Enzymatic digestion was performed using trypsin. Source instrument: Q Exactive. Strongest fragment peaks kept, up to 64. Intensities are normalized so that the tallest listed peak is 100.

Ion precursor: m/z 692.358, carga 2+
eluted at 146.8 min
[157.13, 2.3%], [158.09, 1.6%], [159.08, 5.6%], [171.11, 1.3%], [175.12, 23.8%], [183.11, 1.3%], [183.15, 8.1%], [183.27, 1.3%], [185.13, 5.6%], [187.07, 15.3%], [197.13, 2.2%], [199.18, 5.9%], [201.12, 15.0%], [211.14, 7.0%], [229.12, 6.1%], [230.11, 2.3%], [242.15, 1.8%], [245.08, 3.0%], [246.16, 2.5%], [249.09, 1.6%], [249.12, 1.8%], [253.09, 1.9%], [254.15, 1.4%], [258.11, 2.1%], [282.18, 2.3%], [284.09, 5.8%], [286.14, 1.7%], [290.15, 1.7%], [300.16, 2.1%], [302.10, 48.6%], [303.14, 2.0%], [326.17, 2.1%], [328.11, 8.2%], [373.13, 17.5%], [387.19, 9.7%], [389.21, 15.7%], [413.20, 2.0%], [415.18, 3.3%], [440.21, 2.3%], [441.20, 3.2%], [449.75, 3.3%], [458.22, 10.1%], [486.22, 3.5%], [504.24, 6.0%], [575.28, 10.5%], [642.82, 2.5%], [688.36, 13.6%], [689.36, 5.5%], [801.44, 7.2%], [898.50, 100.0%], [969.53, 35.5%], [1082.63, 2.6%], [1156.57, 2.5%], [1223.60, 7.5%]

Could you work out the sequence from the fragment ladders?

The neutral mass of the precursor (m/z 692.358, 2+) is 1382.701 Da.

The y series goes from the C-terminus, and its starting value is water plus a proton (19.018):
y1 175.12: +156.10 = R
y2 290.15: +115.03 = D
y3 389.21: +99.06 = V
y4 504.24: +115.03 = D
y5 575.28: +71.04 = A
y6 688.36: +113.08 = L/I
y7 801.44: +113.08 = L/I
y8 898.50: +97.06 = P
y9 969.53: +71.03 = A
How far from the last y ion to MH+? 414.18 = an open gap

In the b series, reading runs from the N-terminus and begins at a proton (1.007):
b? 187.07: +186.06 = perhaps W, or A + D, or E + G (order unknown)
b? 302.10: +115.03 = D
b? 415.18: +113.08 = L/I
b? 486.22: +71.04 = A

What the steps support is [186.06]DLAPLLADVDR; they leave the rest open. I and L are not distinguished.

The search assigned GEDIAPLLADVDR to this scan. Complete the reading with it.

Gap 186.06 -> GE (186.064)
Whole peptide: calculated 1382.704 Da, measured 1382.701.

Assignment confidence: secure
Fragment matches:
175.12 → y1
290.15 → y2
389.21 → y3
504.24 → y4
575.28 → y5
688.36 → y6
801.44 → y7
898.50 → y8
449.75 → y8²⁺
969.53 → y9
187.07 → b2
302.10 → b3
415.18 → b4
486.22 → b5
158.09 → y1-NH3
284.09 → b3-H2O
159.08 → a2
387.19 → a4
458.22 → a5
157.13 → internal-IA-CO
183.15 → internal-PL-CO
185.13 → internal-IA
201.12 → internal-DI-CO
211.14 → internal-PL
229.12 → internal-DI
245.08 → internal-ED
282.18 → internal-IAP
286.14 → internal-ADV
300.16 → internal-DIA